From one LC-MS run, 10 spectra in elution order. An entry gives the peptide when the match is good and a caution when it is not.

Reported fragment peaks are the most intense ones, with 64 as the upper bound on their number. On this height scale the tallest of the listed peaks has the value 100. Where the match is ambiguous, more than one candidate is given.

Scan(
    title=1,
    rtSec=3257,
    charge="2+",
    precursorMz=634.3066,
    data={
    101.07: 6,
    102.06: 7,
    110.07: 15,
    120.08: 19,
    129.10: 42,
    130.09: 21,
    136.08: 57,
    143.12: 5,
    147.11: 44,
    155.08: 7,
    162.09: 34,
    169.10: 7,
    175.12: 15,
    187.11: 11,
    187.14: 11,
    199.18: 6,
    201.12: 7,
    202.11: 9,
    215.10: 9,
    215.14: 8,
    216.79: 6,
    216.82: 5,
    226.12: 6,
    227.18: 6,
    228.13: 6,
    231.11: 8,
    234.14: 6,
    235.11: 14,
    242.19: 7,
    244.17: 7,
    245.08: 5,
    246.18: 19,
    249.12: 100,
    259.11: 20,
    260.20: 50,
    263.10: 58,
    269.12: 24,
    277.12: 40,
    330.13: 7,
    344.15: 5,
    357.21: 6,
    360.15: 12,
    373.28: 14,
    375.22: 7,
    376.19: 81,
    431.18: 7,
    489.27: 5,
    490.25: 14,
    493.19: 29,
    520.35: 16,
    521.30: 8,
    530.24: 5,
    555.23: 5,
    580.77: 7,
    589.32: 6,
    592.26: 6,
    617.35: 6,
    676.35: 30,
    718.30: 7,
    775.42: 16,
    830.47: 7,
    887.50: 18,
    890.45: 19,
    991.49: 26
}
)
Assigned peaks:
102.06 → imm. E
129.10 → y1-H2O
130.09 → y1-NH3
136.08 → imm. Y
147.11 → y1
162.09 → a1
169.10 → int VS-H2O
187.11 → int VS
215.10 → int DV
245.08 → int DE
246.18 → y2
249.12 → a2
259.11 → b2-H2O
277.12 → b2
344.15 → int VDE
357.21 → y3-H2O
360.15 → b3-H2O
375.22 → y3
431.18 → int SVDE
490.25 → y4
493.19 → b4
589.32 → y5
592.26 → b5
676.35 → y6
775.42 → y7
890.45 → y8
991.49 → y9
Ranked matches:
  [+26.0157]-YSTDVSVDEVK [good]
Mass error: +0.5 ppm | Matched intensity: 55% | Protein: Glutamate dehydrogenase 1, mitochondrial (Glud1, P26443) | Position in protein: 152-162 | Residues whose order the peaks leave open: Y1-S2

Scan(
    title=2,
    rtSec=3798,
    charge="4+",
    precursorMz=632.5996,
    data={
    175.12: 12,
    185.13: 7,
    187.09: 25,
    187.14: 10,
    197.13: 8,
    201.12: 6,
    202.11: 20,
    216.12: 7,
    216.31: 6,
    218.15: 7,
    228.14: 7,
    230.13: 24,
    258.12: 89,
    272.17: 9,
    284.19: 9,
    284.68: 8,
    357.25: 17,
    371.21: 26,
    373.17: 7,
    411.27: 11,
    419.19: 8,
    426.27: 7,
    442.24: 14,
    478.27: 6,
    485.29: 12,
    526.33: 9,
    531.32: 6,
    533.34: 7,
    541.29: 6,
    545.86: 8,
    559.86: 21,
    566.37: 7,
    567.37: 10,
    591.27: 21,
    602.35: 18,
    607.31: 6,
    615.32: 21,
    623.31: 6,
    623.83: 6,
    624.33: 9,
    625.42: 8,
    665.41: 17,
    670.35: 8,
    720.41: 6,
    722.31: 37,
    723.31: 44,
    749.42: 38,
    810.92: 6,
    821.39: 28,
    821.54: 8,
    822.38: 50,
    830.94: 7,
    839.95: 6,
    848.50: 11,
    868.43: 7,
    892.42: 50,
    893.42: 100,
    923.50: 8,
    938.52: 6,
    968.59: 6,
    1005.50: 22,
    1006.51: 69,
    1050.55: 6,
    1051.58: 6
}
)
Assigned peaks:
201.12 → y2-NH3
218.15 → y2
411.27 → b7^2
531.32 → y5
559.86 → b10^2
602.35 → y6
625.42 → b5
665.41 → b12^2
749.42 → y7
821.54 → b7
830.94 → b15-H2O^2
839.95 → b15^2
848.50 → y8
1050.55 → y10
Ranked matches:
  RILNKPVPSLPNM[+15.9949]DSVFAEAIAK as its M+1 isotope [good]
Elemental formula: C113H188N30O33S | Matched intensity: 16% | Protein: Peroxisomal bifunctional enzyme (Ehhadh, Q9DBM2) | Position in protein: 195-217 | Residues whose order the peaks leave open: R1-K5, P6-V7, P8-L10, P11-N12, D14-S15, E19-I21, A22-K23

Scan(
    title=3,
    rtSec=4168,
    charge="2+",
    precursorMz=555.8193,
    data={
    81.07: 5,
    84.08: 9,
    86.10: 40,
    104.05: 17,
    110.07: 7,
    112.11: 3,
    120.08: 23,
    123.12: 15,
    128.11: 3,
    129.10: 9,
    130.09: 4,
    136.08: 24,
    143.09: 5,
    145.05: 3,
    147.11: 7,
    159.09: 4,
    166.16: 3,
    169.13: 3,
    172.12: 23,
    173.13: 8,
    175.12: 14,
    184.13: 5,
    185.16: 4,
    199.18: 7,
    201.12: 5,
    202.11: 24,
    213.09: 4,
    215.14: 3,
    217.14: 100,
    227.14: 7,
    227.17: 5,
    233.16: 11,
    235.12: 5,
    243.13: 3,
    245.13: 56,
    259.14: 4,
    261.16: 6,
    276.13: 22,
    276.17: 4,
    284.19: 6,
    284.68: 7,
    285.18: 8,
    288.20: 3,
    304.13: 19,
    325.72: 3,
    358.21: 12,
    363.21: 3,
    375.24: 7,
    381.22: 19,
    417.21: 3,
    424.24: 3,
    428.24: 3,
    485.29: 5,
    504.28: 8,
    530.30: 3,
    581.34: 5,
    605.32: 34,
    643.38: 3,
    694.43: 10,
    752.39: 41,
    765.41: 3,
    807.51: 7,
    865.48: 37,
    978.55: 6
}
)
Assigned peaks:
84.08 → imm. K-NH3
86.10 → imm. L/I
110.07 → imm. H
129.10 → y1-H2O
130.09 → y1-NH3
136.08 → imm. Y
147.11 → y1
276.13 → a2
304.13 → b2
363.21 → y3-H2O
381.22 → y3
417.21 → b3
581.34 → y5
694.43 → y6
807.51 → y7
Ranked matches:
  [+26.0157]-NYLLSLPHK [fair]

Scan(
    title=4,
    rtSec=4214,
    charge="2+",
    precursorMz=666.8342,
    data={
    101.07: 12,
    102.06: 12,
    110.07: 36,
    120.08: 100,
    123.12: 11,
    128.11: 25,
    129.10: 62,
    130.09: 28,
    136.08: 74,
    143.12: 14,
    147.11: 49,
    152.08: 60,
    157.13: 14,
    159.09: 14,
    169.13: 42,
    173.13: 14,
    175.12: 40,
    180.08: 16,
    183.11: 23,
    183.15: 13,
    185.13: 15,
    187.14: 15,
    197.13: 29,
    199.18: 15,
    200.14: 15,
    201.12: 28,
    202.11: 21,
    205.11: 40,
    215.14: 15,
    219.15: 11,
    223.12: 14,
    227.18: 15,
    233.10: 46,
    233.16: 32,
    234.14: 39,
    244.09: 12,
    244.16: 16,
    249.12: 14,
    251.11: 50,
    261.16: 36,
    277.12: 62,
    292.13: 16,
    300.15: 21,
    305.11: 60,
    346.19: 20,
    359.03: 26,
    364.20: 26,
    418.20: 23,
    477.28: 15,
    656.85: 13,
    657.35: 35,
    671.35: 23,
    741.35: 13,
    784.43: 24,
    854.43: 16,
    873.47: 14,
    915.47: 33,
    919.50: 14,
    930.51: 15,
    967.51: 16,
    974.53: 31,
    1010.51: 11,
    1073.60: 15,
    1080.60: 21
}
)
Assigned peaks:
101.07 → imm. Q
110.07 → imm. H
120.08 → imm. F
129.10 → y1-H2O
130.09 → y1-NH3
147.11 → y1
234.14 → y2
277.12 → a2
305.11 → b2
418.20 → b3
671.35 → y6
784.43 → y7
915.47 → y8
Ranked matches:
  [+42.0106]-DFLMLAQTHSK [speculative]

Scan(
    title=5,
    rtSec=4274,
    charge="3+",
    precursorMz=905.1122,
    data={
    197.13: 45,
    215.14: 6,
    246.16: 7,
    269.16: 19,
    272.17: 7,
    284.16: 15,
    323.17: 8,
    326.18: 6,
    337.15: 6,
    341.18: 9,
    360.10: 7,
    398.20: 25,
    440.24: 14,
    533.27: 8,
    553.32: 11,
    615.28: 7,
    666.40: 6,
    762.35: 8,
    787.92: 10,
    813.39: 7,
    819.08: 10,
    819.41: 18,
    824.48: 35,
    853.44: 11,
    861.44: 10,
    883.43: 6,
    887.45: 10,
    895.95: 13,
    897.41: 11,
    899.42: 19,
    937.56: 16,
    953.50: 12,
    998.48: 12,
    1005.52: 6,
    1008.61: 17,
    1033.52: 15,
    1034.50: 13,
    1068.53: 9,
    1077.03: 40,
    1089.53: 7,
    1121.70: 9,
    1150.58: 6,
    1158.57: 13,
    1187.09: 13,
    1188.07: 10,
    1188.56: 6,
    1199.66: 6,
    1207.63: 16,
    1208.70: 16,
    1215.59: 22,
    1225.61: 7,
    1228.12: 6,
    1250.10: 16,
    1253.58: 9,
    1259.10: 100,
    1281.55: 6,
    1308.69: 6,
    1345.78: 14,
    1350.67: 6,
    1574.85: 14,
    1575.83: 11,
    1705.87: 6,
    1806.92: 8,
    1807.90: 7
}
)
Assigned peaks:
197.13 → b2
215.14 → int TI
246.16 → y2
284.16 → b3
323.17 → b4-H2O
341.18 → b4
398.20 → b5
440.24 → y4
553.32 → y5
666.40 → y6
787.92 → y16^2
824.48 → y8
853.44 → y17^2
937.56 → y9
953.50 → y19^2
1008.61 → y10
1033.52 → y20^2
1068.53 → y21-NH3^2
1077.03 → y21^2
1121.70 → y11
1158.57 → y22^2
1187.09 → y23^2
1208.70 → y12
1215.59 → y24^2
1250.10 → y25-H2O^2
1259.10 → y25^2
1345.78 → y13
1574.85 → y16
1705.87 → y17
1806.92 → y18
Ranked matches:
  [+26.0157]-AVSGGYSC[+57.0215]VTMGGDHSLAIGTIIGHAR [good]
Mass error: +1.3 ppm | Matched intensity: 63% | Protein: Arginase-2, mitochondrial (Arg2, O08691) | Position in protein: 106-132 | Residues whose order the peaks leave open: A1-V2, G12-D14, G20-T21, G24-H25, A26-R27

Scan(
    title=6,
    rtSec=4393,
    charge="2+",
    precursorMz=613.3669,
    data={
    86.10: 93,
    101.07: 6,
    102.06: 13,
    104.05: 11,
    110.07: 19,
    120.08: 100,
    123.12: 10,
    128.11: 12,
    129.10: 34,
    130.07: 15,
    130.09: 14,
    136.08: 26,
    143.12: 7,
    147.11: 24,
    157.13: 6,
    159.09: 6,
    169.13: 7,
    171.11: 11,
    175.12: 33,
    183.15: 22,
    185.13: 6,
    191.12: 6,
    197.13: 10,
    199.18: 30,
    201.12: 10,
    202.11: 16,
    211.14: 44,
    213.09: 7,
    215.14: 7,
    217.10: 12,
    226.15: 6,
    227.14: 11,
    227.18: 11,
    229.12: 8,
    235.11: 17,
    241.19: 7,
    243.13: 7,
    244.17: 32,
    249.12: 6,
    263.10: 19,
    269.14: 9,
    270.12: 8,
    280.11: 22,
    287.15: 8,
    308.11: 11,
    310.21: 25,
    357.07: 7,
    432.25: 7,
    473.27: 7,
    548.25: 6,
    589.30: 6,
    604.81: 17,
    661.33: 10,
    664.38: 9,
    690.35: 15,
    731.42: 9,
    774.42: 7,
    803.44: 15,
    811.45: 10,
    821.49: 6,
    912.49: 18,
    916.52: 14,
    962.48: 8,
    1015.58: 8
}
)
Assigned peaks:
86.10 → imm. L/I
175.12 → y1
183.15 → a2
211.14 → b2
310.21 → b3
589.30 → y5
690.35 → y6
803.44 → y7
916.52 → y8
1015.58 → y9
Ranked matches:
  [+26.0157]-LAVLITNSNVR [fair]

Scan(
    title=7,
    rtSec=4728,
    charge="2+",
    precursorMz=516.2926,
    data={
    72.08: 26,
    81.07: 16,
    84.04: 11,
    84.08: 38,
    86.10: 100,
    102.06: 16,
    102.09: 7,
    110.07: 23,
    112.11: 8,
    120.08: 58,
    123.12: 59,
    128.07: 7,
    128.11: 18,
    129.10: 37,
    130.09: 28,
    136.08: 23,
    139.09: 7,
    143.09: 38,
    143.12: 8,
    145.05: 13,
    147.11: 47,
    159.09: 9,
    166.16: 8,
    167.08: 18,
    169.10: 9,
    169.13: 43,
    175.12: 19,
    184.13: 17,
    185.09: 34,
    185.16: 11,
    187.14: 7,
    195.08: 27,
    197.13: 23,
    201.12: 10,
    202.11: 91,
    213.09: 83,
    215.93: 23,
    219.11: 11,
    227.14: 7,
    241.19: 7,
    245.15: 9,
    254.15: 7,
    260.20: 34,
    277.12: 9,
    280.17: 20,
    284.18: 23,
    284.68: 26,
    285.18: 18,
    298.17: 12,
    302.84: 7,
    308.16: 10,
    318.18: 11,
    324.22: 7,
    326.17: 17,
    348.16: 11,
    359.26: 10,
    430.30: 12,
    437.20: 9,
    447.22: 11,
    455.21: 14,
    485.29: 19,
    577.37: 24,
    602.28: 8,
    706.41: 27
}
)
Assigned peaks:
72.08 → imm. V
84.04 → imm. E-H2O
84.08 → imm. K-NH3
86.10 → imm. L/I
102.06 → imm. E
120.08 → imm. F
128.07 → a1
129.10 → y1-H2O
130.09 → y1-NH3
147.11 → y1
185.09 → a2
195.08 → b2-H2O
213.09 → b2
219.11 → int FA
260.20 → y2
277.12 → int EF
298.17 → a3
308.16 → b3-H2O
318.18 → int FAV
326.17 → b3
348.16 → int EFA
359.26 → y3
430.30 → y4
437.20 → b4-H2O
447.22 → int GLEF
455.21 → b4
577.37 → y5
602.28 → b5
706.41 → y6
Ranked matches:
  [+26.0157]-EGLEFAVIK [fair]

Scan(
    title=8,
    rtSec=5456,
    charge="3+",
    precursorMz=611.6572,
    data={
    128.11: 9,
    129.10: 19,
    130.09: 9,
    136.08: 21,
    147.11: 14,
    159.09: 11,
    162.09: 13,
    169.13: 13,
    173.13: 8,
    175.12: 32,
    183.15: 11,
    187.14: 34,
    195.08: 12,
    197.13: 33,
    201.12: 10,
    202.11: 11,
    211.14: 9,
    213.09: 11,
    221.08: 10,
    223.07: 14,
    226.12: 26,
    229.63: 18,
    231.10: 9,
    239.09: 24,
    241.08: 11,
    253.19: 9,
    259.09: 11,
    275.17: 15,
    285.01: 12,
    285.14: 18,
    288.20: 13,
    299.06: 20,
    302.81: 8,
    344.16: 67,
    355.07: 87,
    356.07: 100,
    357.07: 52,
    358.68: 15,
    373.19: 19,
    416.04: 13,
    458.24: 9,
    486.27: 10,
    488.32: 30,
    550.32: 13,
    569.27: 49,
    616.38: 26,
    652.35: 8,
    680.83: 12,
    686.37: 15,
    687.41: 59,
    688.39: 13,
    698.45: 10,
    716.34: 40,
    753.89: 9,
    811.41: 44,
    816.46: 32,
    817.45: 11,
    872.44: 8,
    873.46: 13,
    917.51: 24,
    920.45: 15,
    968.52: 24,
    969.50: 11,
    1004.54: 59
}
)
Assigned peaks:
169.13 → a2
175.12 → y1
197.13 → b2
288.20 → y2
344.16 → b3
373.19 → int PQF
486.27 → int PQFL
488.32 → y4
569.27 → b5
616.38 → y5
652.35 → b6-CH4SO
687.41 → y6
716.34 → b6
816.46 → y7
917.51 → y8
1004.54 → y9
Ranked matches:
  [+26.0157]-LGM[+15.9949]PQFLSTEAQSLLR [good]
Mass error: -0.2 ppm | Matched intensity: 37% | Protein: Ribosomal protein S6 kinase alpha-1 (Rps6ka1, P18653) | Position in protein: 268-283 | Residues whose order the peaks leave open: L1-G2, P4-Q5, S13-L14

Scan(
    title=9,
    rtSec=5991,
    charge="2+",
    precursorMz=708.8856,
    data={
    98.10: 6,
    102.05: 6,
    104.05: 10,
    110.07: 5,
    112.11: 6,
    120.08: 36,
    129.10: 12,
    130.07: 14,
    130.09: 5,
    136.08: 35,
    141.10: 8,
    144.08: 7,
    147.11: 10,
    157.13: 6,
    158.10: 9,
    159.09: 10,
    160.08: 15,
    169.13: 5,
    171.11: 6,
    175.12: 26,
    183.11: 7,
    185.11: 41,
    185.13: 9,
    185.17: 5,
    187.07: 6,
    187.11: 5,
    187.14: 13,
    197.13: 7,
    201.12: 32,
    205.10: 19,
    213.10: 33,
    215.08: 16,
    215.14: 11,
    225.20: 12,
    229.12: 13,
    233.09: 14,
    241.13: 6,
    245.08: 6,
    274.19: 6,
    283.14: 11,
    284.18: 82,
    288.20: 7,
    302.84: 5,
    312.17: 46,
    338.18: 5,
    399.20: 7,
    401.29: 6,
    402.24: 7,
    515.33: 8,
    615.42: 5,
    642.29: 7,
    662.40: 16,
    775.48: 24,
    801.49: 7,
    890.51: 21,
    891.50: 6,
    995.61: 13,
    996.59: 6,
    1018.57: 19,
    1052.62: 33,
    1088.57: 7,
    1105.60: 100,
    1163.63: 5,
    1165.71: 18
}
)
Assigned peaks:
98.10 → a1
120.08 → imm. F
159.09 → imm. W
175.12 → y1
201.12 → int DL-CO
229.12 → int DL
274.19 → y2
284.18 → a2
312.17 → b2
399.20 → b3
402.24 → y3
515.33 → y4
642.29 → b5
662.40 → y5
775.48 → y6
890.51 → y7
1018.57 → y8
1088.57 → y9-NH3
1105.60 → y9
Ranked matches:
  [+26.0157]-VWSQDLFLQVR [fair]

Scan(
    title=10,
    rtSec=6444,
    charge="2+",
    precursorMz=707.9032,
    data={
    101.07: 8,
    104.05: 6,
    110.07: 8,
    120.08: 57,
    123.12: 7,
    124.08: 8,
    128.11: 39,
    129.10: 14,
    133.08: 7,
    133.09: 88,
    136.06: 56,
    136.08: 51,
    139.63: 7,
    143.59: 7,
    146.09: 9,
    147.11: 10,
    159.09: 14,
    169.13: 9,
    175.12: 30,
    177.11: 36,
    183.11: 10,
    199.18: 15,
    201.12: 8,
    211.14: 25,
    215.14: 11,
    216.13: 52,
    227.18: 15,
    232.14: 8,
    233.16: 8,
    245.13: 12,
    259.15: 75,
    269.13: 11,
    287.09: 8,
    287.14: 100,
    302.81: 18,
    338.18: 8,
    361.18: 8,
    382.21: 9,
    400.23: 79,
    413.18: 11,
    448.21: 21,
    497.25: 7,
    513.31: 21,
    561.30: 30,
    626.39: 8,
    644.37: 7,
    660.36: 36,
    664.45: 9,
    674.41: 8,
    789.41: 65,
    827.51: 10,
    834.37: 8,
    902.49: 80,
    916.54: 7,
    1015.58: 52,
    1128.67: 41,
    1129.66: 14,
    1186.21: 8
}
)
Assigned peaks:
104.05 → imm. M
128.11 → a1
175.12 → y1
183.11 → int IS-H2O
199.18 → int LL-CO
201.12 → int IS
227.18 → int LL
245.13 → int ML
259.15 → a2
269.13 → b2-H2O
287.14 → b2
361.18 → y3
382.21 → b3-H2O
400.23 → b3
448.21 → y4
513.31 → b4
561.30 → y5
626.39 → b5
660.36 → y6
789.41 → y7
902.49 → y8
1015.58 → y9
1128.67 → y10
Ranked matches:
  [+42.0106]-LMLLLEVISGER [fair]

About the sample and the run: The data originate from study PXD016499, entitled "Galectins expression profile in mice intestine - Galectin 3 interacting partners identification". This one is from Mus musculus. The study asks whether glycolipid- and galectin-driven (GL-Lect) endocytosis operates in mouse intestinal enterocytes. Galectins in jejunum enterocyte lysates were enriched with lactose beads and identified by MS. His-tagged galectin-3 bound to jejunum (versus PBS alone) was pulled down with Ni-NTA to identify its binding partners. Conditions of this sample: strain: C57BL/6; material: jejunum enterocytes. Digestion enzyme: trypsin. Method used for fragmentation: HCD.